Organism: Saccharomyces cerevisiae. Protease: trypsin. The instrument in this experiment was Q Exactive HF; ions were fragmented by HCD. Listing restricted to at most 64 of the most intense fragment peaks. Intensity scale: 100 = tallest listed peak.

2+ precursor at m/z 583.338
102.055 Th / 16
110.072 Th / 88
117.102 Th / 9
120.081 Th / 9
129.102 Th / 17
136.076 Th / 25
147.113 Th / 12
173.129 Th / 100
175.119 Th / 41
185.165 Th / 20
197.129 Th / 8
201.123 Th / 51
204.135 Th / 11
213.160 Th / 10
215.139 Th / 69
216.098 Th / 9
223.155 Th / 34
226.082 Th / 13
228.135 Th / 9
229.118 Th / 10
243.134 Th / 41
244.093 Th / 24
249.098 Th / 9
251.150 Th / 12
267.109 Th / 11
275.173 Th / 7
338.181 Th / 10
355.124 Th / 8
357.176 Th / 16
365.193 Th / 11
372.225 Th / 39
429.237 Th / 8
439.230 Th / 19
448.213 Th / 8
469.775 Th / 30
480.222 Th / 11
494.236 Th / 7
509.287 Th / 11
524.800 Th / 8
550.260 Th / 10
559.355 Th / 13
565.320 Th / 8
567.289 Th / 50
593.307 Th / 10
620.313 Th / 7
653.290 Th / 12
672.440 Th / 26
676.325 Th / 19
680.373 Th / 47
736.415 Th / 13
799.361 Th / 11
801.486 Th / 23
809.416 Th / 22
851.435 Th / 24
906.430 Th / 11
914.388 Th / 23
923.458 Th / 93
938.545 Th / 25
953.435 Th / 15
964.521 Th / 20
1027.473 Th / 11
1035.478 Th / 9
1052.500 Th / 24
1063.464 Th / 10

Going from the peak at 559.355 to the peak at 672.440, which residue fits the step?
With a residue mass of 113.084, leucine or isoleucine (L/I) matches the gap of 113.085.

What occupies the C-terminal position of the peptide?
Arginine, symbol R.

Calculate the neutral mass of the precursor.
First m/z − 1.00728, then × 2: 1164.661 Da.

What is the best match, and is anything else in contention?
VQHEIITGLR
Certainty: almost certain
Lower-ranked matches: none close

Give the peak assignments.
175.119 [y1]; 559.355 [y5]; 672.440 [y6]; 801.486 [y7]; 938.545 [y8]; 469.775 [y8^2]; 228.135 [b2]; 365.193 [b3]; 494.236 [b4]; 524.800 [y9-H2O^2]; 102.055 [imm(E)]; 110.072 [imm(H)]

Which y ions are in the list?
y1, y5, y6, y7 and y8.